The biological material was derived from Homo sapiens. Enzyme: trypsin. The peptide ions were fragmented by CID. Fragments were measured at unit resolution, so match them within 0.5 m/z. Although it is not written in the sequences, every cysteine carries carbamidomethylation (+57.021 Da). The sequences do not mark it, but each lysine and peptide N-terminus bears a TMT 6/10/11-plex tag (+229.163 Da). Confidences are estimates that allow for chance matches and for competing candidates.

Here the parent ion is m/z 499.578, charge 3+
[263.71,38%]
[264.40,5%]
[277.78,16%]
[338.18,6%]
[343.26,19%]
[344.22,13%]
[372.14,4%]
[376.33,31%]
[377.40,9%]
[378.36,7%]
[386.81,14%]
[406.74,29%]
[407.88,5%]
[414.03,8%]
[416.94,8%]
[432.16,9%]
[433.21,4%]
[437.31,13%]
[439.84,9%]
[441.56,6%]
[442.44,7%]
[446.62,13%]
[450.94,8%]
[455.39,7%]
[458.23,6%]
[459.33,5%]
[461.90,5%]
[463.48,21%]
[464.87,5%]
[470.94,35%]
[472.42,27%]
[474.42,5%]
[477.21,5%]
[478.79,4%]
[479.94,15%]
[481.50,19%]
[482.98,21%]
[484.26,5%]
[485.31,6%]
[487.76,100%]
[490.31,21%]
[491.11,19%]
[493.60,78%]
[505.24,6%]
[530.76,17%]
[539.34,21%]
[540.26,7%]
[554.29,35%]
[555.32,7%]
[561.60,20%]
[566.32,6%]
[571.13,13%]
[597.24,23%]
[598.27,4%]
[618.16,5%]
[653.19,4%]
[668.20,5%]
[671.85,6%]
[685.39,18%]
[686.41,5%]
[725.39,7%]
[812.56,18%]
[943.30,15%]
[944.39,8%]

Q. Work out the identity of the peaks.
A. 437.31 y_3, 597.24 y_4, 725.39 y_5, 406.74 y_6^2, 943.30 y_7, 472.42 y_7^2, 554.29 b_3, 277.78 b_3^2, 685.39 b_4, 386.81 b_5^2, 450.94 b_6^2, 530.76 b_7^2, 493.60 parent-H2O^3, 555.32 b_3 13C, 598.27 y_4 13C, 686.41 b_4 13C, 944.39 y_7 13C

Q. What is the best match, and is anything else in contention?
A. NPIMSQCFDR [almost certain, 99%]

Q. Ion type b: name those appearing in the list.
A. b3, b4, b5, b6 and b7.

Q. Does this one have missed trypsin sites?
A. No missed sites.

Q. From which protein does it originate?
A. Unconventional myosin-Ic (MYO1C, O00159), residues 579 to 588.